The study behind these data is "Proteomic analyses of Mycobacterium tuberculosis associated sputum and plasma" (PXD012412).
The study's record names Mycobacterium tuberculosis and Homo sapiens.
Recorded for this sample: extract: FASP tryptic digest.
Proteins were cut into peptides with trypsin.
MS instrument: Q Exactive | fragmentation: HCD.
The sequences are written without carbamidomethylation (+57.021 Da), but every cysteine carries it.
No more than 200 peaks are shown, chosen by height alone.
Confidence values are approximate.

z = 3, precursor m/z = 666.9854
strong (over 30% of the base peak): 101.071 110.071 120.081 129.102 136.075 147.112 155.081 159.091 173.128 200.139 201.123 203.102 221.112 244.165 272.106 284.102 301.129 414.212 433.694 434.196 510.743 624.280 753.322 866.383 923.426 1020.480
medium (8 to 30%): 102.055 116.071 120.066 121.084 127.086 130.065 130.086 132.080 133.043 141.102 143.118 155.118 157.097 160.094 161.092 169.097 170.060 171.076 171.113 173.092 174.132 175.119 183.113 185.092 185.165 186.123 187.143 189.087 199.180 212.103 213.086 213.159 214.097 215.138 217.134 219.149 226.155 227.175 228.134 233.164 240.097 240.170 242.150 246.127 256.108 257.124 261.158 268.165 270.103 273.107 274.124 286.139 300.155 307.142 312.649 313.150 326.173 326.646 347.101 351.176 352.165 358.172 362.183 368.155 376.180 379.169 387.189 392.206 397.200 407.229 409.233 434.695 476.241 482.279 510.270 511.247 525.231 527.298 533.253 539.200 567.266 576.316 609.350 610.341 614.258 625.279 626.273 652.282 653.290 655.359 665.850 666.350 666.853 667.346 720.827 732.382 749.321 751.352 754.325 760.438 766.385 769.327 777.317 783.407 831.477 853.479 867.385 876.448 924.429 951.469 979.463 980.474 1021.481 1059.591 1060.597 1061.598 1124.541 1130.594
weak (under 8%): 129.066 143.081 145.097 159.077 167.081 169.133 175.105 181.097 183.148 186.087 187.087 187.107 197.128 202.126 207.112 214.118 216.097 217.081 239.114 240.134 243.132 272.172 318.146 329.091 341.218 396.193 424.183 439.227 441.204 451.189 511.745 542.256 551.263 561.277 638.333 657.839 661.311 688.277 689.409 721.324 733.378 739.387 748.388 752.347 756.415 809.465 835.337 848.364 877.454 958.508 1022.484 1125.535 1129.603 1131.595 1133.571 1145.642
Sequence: PSGHCLVDLPGLEGCYPK (99%)
Mods: only the fixed ones
Formula: C87H135N23O27S2
Calculated mass: 1997.9339 Da
Precursor error: +0.2 ppm
Share of listed intensity explained: 37%
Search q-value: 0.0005
Protein: Mucin-5B (MUC5B, Q9HC84)
Neutral mass: 1997.934 Da
Peptide ends: one end was not made by the enzyme
Stretches of unproven order: P1-S2, G3-H4, G11-L12, G14-C15
Peak labels: [(147.112, "y1"), (244.165, "y2"), (407.229, "y3"), (624.280, "y5"), (753.322, "y6"), (923.426, "y8"), (1020.480, "y9"), (510.743, "y9++"), (1133.571, "y10"), (185.092, "b2"), (379.169, "b4"), (539.200, "b5"), (270.103, "b5++"), (652.282, "b6"), (326.646, "b6++"), (751.352, "b7"), (376.180, "b7++"), (866.383, "b8"), (433.694, "b8++"), (979.463, "b9"), (129.102, "y1-H2O"), (130.086, "y1-NH3"), (226.155, "y2-H2O"), (167.081, "b2-H2O"), (848.364, "b8-H2O"), (157.097, "a2"), (214.118, "a3"), (351.176, "a4"), (951.469, "a9"), (661.311, "p-NH3+++"), (268.165, "internal LPG"), (300.155, "internal GLE"), (326.173, "internal DLP"), (329.091, "internal EGC-H2O"), (347.101, "internal EGC"), (614.258, "internal PGLEGC"), (102.055, "imm(E)"), (110.071, "imm(H)"), (133.043, "imm(C(cam))"), (136.075, "imm(Y)"), (434.196, "b8++ isotope"), (434.695, "b8++ 2nd isotope"), (511.247, "y9++ isotope"), (511.745, "y9++ 2nd isotope"), (625.279, "y5 isotope"), (653.290, "b6 isotope"), (754.325, "y6 isotope"), (867.385, "b8 isotope"), (924.429, "y8 isotope"), (980.474, "b9 isotope"), (1021.481, "y9 isotope"), (1022.484, "y9 2nd isotope")]